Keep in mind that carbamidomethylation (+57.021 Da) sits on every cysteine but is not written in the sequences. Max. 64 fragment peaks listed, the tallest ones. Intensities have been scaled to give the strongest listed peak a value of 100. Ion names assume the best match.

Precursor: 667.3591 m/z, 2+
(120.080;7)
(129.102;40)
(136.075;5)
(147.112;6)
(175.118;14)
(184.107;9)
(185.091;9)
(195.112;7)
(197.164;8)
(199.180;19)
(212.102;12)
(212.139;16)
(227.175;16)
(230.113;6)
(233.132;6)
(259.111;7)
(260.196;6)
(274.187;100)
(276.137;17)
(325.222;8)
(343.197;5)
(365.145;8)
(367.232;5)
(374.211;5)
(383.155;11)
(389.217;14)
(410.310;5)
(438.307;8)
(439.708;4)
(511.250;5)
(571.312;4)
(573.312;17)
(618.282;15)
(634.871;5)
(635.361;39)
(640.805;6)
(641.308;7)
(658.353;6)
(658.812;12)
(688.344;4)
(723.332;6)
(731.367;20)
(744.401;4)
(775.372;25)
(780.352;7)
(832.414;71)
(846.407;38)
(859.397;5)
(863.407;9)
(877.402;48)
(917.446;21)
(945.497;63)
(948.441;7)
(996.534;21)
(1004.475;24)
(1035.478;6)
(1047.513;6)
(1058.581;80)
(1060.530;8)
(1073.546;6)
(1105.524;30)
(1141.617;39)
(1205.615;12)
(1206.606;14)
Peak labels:
- y1 +R, 175.118
- y2 +V, 274.187
- y5 +NDD, 618.282
- y6 +L, 731.367
- y7 +T, 832.414
- y9 +IL, 1058.581
- y10 +M[Oxidation], 1205.615
- b2 +KM[Oxidation], 276.137
- b3 +I, 389.217
- b8, 945.497
- b9 +D, 1060.530
- y10-CH4SO, 1141.617
- b2-CH4SO, 212.139
- b2-NH3, 259.111
- b3-CH4SO, 325.222
- b4-CH4SO, 438.307
- b9-CH4SO, 996.534
- prec-CH4SO++, 635.361
- prec-H2O++, 658.353
- internal M[Oxidation]IL, 374.211
Suggested sequence: KM[Oxidation]ILTLNDDVR
Confidence: high, 99%
Formula: C56H100N16O19S; Calculated mass: 1332.7071 Da; Precursor mass error: -2.6 ppm; Share of listed intensity explained: 52%; Cleavages seen: 9 of 10; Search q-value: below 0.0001; Protein match: (P)ppGpp synthetase I, SpoT/RelA (Fjoh_2223, A5FHR5); Location: 135-145; Species: Flavobacterium johnsoniae
Likely interfering peptide: LLASAPGPDYNSK/2 at m/z 666.84, with y1 147.112, b2 227.175, y4 511.250, y6 723.332, y7 780.352, y8 877.402, y9 948.441, y10 1035.478

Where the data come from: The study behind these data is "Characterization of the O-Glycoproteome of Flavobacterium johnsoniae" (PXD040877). The sample was obtained from Flavobacterium johnsoniae UW101. Sample conditions: strain: UW101; extract: SDS-PAGE gel bands, trypsin digest. The enzyme used for digestion was trypsin. The peptides were measured on Orbitrap Fusion Lumos.